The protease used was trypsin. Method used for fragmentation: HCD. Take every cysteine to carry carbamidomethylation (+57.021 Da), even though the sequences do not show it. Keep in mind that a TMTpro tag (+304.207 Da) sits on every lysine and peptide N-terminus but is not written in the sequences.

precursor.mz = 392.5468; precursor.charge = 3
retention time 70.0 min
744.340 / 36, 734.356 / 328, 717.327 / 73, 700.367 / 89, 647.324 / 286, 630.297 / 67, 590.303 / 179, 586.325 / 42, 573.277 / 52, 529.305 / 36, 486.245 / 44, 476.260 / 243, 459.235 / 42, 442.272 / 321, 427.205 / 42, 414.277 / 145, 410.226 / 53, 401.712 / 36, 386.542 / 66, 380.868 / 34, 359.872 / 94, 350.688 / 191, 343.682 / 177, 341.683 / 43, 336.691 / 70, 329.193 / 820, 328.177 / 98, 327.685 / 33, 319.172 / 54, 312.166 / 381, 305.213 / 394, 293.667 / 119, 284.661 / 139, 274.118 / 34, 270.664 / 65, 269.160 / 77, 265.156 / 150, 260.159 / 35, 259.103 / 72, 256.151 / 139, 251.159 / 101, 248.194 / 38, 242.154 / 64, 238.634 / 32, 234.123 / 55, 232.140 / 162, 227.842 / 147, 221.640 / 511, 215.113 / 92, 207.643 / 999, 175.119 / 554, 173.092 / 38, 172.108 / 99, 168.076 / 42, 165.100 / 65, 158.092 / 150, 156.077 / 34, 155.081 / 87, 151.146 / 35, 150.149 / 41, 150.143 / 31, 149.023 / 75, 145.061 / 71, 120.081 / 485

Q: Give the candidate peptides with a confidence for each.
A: HSGNFPGR (99%)

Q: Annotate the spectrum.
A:
  329.193 y3
  175.119 y1
  221.640 b1++
  120.081 F immonium
  305.213 intact tag
  312.166 y3-NH3
  734.356 y7
  442.272 b1
  647.324 y6
  476.260 y4
  350.688 b4++
  590.303 y5
  232.140 y2
  265.156 b2++
  158.092 y1-NH3
  414.277 a1
  284.661 b3-H2O++
  256.151 b2-H2O++
  293.667 b3++
  215.113 y2-NH3
  700.367 b4
  155.081 PG internal
  717.327 y7-NH3
  259.103 SGN internal
  145.061 SG internal
  630.297 y6-NH3
  386.542 precursor-H2O+++
  165.100 y3++
  573.277 y5-NH3
  341.683 b4-H2O++
  586.325 b3
  459.235 y4-NH3
  529.305 b2
  238.634 y4++

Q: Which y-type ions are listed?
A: y1, y2, y3, y4, y5, y6 and y7.